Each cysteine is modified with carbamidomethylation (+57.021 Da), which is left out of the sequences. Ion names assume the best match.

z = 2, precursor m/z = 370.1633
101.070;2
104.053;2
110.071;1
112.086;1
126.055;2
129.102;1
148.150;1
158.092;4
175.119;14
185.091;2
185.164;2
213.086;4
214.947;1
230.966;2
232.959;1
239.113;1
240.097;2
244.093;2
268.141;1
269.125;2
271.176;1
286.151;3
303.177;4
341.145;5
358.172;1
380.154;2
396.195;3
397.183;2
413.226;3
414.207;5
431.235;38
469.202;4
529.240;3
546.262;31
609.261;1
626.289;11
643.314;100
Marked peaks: -
Sequence: no confident match

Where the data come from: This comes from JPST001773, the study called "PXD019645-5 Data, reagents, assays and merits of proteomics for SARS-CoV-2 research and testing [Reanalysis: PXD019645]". The digestion used trypsin. Instrument = Orbitrap Fusion Lumos.